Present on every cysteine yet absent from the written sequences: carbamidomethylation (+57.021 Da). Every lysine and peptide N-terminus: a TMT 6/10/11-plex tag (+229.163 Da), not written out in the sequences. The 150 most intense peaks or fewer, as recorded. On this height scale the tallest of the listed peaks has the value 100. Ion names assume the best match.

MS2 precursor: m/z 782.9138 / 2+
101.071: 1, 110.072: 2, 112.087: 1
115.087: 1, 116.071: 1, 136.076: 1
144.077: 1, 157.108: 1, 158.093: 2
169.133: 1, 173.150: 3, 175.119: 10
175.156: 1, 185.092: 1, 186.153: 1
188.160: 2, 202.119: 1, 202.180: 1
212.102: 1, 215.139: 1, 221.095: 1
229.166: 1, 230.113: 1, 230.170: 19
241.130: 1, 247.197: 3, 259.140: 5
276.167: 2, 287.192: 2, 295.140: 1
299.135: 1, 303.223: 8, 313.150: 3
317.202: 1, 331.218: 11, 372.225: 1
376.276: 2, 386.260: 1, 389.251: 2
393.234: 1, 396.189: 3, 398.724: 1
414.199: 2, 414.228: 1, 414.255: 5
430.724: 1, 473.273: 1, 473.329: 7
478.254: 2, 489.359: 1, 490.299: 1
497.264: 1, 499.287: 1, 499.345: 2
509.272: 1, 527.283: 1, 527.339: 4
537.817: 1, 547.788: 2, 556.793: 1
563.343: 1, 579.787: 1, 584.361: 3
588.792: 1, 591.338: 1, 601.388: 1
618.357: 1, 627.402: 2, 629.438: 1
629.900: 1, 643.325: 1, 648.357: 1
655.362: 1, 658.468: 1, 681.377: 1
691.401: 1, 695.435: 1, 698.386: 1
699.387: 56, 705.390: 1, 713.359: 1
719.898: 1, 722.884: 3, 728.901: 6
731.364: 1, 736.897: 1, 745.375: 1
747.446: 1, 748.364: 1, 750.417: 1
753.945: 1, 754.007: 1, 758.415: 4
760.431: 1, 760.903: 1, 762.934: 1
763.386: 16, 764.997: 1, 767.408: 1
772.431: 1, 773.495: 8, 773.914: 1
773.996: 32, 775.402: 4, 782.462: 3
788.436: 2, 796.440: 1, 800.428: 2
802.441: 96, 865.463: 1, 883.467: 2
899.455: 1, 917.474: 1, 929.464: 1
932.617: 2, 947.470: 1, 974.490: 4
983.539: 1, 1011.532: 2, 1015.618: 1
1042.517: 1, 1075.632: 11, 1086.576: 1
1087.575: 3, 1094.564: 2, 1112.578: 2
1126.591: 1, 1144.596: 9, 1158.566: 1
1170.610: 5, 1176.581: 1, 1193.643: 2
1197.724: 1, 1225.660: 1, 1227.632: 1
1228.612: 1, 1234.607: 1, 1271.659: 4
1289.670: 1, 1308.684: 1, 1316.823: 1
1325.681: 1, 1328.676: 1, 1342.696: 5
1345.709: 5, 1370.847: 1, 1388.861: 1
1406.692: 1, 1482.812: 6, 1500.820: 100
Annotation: y7+ at 802.441; b5-CH4SO+ at 699.387; intact tag at 230.170; b5+ at 763.386; b1+ at 331.218; y1+ at 175.119; a1+ at 303.223; y11-CH4SO+ at 1170.610; b2-CH4SO+ at 414.255; y2-NH3+ at 259.140; y9+ at 974.490; b10-H2O+ at 1271.659; b3-CH4SO+ at 527.339; y10+ at 1087.575; b4-CH4SO+ at 584.361; int. PSQ at 313.150; int. PSQT at 414.199; b2+ at 478.254; y2+ at 276.167; b8-CH4SO+ at 1011.532; y1-NH3+ at 158.093; b9-CH4SO+ at 1112.578; b7-CH4SO+ at 883.467; y3+ at 389.251; imm. Q at 101.071; y5+ at 618.357; y4+ at 490.299; a3+ at 563.343; int. PSQ-H2O at 295.140; precursor-H2O++ at 773.914; b3+ at 591.338; b7+ at 947.470; b9+ at 1176.581; imm. R-NH3 at 112.087; y8+ at 917.474; y4-NH3+ at 473.273; y6+ at 705.390; y3-NH3+ at 372.225; y8-H2O+ at 899.455; y1-H2O+ at 157.108; b5-H2O+ at 745.375; b9-H2O+ at 1158.566; b10-CH4SO+ at 1225.660; b4+ at 648.357; b7-H2O+ at 929.464; b6-CH4SO+ at 796.440; int. PSQTI at 527.283; y11+ at 1234.607; b10+ at 1289.670
Possible identities:
* TM(+15.99)IGDPSQTITR | secure, 99%
PTMs: oxidation on M2
Chemical formula: C62[13C]4H114N17[15N]O23S
Bonds covered: 11 of 11
Precursor neutral mass: 1563.813 Da
Specificity: one end was not made by the enzyme
Residues whose order the peaks leave open: none

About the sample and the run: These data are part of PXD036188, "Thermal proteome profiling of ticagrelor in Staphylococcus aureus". The origin of the sample is Staphylococcus aureus. Protease for the digest: trypsin. Acquisition was done on Q Exactive.